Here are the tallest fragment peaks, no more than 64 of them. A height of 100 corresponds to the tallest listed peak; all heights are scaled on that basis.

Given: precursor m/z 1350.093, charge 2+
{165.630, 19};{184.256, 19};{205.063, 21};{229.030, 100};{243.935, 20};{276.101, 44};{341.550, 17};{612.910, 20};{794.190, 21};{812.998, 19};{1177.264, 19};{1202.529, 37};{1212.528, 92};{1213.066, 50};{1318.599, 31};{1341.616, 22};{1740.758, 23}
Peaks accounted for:
| m/z | ion |
|---|---|
| 1202.529 | y11 |
| 1740.758 | y15 |
| 1212.528 | y22(2+) |
| 205.063 | b2 |
| 276.101 | b3 |
Proposed peptides:
  M[Oxidation]GAPESGLAEYLFDKHTLGDSDNES, probability 60%

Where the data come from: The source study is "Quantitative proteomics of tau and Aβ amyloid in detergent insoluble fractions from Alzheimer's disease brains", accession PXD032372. The specimen is from Homo sapiens. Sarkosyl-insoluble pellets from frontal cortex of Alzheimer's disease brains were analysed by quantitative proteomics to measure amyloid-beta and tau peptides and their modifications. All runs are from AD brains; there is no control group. Proteolytic enzyme: trypsin. Spectra from Orbitrap Eclipse, fragmentation method HCD.